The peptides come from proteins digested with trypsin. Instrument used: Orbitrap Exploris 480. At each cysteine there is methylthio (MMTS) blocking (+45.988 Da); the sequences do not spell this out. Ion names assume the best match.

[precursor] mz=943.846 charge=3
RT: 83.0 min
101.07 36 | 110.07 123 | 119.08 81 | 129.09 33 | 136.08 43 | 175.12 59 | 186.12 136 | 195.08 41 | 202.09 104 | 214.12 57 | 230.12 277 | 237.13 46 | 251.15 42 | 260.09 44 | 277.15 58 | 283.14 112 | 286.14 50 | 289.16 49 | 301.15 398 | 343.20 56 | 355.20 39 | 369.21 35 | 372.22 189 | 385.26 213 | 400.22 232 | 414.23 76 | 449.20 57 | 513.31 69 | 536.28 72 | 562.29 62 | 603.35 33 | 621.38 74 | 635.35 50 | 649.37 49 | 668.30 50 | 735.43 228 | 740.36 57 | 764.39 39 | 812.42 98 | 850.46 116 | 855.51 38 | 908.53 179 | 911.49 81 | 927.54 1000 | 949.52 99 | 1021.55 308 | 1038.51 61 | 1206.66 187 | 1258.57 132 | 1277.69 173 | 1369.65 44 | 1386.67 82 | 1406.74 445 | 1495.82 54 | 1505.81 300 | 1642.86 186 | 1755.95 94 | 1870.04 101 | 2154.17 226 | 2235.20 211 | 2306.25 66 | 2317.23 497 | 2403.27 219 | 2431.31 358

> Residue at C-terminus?
R, arginine.

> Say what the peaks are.
110.07 (Imm-H), 136.08 (Imm-Y), 175.12 (y1), 214.12 (internal NV), 237.13 (internal HV), 251.15 (internal LH), 277.15 (internal IY), 283.14 (b3-H2O), 286.14 (internal LGD), 301.15 (b3), 372.22 (a4), 385.26 (y3), 400.22 (b4), 414.23 (internal SNVI), 449.20 (internal YLGD), 513.31 (b5), 621.38 (y5), 735.43 (y6), 850.46 (y7), 949.52 (y8), 1206.66 (y11), 1277.69 (y12), 1406.74 (y13), 1505.81 (y14), 1642.86 (y15), 1755.95 (y16), 2154.17 (y20), 2317.23 (y21)

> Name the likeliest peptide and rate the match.
VSNVIYLGDILHVEASVAVDNHVPLR
Estimated confidence: 99%
Alternative assignments: nothing close

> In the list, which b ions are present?
b3, b4 and b5.

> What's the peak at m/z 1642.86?
You are looking at y15 at m/z 1642.86, which corresponds to the last 15 residues (HVEASVAVDNHVPLR), charge 1+.